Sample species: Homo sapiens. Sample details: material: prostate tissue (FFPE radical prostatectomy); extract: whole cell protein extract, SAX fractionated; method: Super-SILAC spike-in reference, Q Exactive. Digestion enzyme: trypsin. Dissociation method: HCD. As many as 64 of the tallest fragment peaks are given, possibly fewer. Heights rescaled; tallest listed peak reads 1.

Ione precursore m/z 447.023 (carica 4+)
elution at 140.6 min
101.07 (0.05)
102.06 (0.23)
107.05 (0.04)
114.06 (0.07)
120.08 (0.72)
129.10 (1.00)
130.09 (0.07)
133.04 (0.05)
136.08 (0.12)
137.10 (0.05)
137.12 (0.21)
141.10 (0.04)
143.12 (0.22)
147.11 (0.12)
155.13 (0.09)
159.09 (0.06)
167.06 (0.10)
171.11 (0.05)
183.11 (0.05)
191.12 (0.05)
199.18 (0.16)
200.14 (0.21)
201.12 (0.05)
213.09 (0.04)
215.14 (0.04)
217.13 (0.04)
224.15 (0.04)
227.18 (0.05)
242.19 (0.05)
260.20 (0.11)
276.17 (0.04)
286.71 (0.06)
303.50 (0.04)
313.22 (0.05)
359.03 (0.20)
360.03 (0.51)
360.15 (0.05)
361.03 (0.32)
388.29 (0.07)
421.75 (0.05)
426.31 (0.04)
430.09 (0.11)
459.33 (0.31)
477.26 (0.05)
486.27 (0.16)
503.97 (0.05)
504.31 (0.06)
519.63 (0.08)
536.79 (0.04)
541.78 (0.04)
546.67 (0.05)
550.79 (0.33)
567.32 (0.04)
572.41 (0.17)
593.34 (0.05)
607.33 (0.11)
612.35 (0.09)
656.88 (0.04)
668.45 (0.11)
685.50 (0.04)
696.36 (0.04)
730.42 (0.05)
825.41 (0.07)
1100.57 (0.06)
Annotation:
102.06: E immonium
120.08: F immonium
129.10: y1-H2O+
130.09: y1-NH3+
147.11: y1+
242.19: y2-H2O+
260.20: y2+
276.17: b2+
286.71: y5++
313.22: int(LAK)
388.29: y3+
421.75: b7++
426.31: int(LLAK)
459.33: y4+
477.26: b8-H2O++
486.27: b8++
503.97: y13+++
504.31: y13+++ M+1
541.78: b9-H2O++
546.67: y14+++
550.79: b9++
572.41: y5+
607.33: b10++
685.50: y6+
1100.57: b9+
Match: FKARPELEELLAKLK
Chance of being right: 99%
PTMs: none; Molecular formula: C83H141N21O22; Monoisotopic mass: 1784.0560 Da; Backbone bonds with an ion: 10 of 14; Protein match: Large ribosomal subunit protein mL48 (MRPL48, Q96GC5); Residues: 198-212; Species: Homo sapiens; Residues whose order the peaks leave open: A3-L7